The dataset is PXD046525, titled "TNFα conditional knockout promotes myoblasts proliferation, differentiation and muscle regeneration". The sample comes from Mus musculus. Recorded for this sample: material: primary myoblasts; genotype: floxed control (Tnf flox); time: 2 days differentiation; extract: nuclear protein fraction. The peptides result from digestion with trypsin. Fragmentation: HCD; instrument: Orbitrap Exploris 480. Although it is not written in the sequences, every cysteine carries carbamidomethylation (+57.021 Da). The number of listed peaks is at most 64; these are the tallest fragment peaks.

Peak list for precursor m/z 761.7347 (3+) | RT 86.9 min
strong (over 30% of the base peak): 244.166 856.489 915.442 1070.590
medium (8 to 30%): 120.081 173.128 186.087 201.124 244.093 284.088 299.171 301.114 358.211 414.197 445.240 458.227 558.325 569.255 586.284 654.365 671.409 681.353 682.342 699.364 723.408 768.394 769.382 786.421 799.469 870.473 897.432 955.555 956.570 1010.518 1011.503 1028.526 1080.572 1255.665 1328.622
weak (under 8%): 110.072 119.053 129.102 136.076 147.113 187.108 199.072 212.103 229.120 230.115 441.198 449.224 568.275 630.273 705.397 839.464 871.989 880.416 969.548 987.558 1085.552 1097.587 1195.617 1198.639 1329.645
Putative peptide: QTLDQLSEIGQDVGQLLSNPK (confidence 99%)
PTMs: none | Elemental formula: C97H163N27O36 | Monoisotopic mass: 2282.1754 Da | Bonds covered: 17 of 20 | Protein match: Utrophin (Utrn, E9Q6R7) | Taxon: Mus musculus | Residues the ladder does not order: Q1-T2, L3-D4, S7-E8
Ion assignments:
129.102,y1-H2O+
147.113,y1+
173.128,int(LS-CO)
186.087,int(GQ)
201.124,int(LS)
212.103,b2-H2O+
229.120,int(LD)
230.115,b2+
244.093,int(DQ)
244.166,y2+
299.171,int(IGQ)
301.114,int(GQD)
358.211,y3+
414.197,int(IGQD)
441.198,b4-NH3+
445.240,y4+
458.227,b4+
558.325,y5+
568.275,b5-H2O+
569.255,b5-NH3+
586.284,b5+
671.409,y6+
681.353,b6-H2O+
682.342,b6-NH3+
699.364,b6+
768.394,b7-H2O+
799.469,y7+
839.464,y8-NH3+
856.489,y8+
897.432,b8-H2O+
915.442,b8+
955.555,y9+
1010.518,b9-H2O+
1011.503,b9-NH3+
1028.526,b9+
1070.590,y10+
1085.552,b10+
1198.639,y11+
1255.665,y12+
1328.622,b12+